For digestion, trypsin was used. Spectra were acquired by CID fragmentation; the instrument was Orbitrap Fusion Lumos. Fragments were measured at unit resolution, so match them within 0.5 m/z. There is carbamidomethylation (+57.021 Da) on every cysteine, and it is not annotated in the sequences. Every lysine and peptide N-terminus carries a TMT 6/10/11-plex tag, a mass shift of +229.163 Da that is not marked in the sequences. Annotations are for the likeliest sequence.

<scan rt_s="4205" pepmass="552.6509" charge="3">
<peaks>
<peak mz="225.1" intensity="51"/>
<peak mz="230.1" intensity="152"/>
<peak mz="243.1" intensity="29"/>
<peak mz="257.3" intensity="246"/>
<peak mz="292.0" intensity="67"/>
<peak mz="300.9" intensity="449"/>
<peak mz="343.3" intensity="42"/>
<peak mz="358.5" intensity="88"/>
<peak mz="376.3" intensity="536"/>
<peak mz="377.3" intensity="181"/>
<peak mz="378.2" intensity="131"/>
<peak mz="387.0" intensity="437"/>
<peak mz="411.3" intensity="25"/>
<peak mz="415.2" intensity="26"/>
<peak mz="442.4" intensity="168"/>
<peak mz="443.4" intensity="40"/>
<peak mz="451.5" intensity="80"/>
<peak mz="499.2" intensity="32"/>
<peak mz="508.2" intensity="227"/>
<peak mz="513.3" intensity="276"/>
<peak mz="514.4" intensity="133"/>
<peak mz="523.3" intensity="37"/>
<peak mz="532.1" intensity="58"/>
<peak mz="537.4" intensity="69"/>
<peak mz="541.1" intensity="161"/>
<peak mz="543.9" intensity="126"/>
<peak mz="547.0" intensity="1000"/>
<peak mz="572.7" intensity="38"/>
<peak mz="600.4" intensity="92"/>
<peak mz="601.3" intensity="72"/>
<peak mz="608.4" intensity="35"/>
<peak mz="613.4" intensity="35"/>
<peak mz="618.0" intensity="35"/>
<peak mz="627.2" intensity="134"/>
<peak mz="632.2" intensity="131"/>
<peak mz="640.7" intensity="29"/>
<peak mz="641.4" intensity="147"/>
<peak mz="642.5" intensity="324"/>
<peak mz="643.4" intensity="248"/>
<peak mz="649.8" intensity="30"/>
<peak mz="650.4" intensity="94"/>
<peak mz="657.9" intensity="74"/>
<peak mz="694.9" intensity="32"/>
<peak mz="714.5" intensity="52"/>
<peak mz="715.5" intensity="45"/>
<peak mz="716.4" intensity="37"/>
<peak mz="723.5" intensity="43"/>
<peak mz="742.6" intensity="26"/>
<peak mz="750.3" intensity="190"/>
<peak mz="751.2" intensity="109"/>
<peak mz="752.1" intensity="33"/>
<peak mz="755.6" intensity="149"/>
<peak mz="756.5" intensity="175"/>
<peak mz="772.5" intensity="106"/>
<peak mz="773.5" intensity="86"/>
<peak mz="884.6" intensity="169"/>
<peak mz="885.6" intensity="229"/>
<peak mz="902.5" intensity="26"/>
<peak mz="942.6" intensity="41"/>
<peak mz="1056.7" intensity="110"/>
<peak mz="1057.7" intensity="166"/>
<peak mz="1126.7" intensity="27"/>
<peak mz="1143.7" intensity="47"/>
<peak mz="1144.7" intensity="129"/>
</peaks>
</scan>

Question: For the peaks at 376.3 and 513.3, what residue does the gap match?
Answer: Observed difference: 137.0. Matching residue: histidine (H). Residue mass: 137.1.

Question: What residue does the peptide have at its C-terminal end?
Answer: The residue is lysine (K).

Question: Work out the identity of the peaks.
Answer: 547.0 parent-H2O+++; 376.3 y(1)+; 300.9 y(3)++; 387.0 y(5)++; 642.5 b(4)+; 513.3 y(2)+; 257.3 y(2)++ or b(3)++; 508.2 y(7)++; 377.3 y(1)+ M+1; 884.6 b(6)+; 442.4 b(2)+ or y(6)-H2O++; 755.6 b(5)+; 1056.7 b(8)+; 772.5 y(5)+; 600.4 y(3)+; 451.5 y(6)++; 343.3 b(1)+

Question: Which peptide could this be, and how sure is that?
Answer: {"LVAELEGDSHK": "99%"}

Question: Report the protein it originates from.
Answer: FK506-binding protein-like (FKBPL, Q9UIM3), residues 69 to 79.

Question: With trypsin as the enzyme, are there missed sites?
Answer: Zero.

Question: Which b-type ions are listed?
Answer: b1, b4, b5, b6 and b8.

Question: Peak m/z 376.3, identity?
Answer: m/z 376.3 represents y(1)+, namely the last residue (K), charge 1+.